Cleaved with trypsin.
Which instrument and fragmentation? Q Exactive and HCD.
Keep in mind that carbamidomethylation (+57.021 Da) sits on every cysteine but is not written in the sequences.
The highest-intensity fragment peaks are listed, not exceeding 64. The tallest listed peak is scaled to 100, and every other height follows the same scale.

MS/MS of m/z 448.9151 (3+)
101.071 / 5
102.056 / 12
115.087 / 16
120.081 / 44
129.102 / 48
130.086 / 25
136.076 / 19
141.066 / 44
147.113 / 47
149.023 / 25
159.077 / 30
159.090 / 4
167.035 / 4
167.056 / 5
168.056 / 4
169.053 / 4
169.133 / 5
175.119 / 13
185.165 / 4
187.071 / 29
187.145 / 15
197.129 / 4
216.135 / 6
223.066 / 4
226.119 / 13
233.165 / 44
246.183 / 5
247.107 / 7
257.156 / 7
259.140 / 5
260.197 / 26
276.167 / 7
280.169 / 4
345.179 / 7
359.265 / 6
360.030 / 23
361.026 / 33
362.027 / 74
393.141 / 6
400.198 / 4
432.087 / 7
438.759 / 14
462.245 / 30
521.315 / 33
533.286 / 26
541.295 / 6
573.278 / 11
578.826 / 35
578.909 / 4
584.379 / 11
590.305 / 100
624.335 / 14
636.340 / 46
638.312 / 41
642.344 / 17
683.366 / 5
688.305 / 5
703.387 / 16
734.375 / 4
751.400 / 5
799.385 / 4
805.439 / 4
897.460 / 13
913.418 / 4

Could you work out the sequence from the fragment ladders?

The precursor sits at m/z 448.9151 with charge 3+, so the neutral mass is 1343.723 Da.

y-ion series, C-terminus onward, starting at 19.018 (water plus a proton):
y1 175.119: +156.101 = R
y2 276.167: +101.048 = T
y3 462.245: +186.078 = W
y4 533.286: +71.041 = A
y5 590.305: +57.019 = G
y6 703.387: +113.082 = L/I
Delta (MH+ - last y): 641.34 = an unresolved gap

Take a proton (1.007) as the start and read the b series from the N-terminus:
b2 216.135: +215.128 = possibly K + S (order not shown)
b3 345.179: +129.044 = E
b5 541.295: +196.116 = possibly P + V (order not shown)
b6 642.344: +101.049 = T

So far the sequence reads [gap 215.128]E[gap 196.116]TLGAWTR, with masses in place of the unread parts. L is written for L/I.

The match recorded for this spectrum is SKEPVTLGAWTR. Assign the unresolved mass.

215.128: SK, 215.127 by calculation
196.116: PV, 196.121 by calculation
Total: 1343.720 Da calculated, 1343.723 Da from the precursor.

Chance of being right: 99%
Peak labels: imm(E) (102.06) | imm(W) (159.09) | y1 (175.12) | b2 (216.14) | y2-NH3 (259.14) | y2 (276.17) | b3 (345.18) | y3 (462.25) | y4 (533.29) | b5 (541.30) | y5-NH3 (573.28) | y5 (590.31) | b6-H2O (624.34) | b6 (642.34) | y6 (703.39)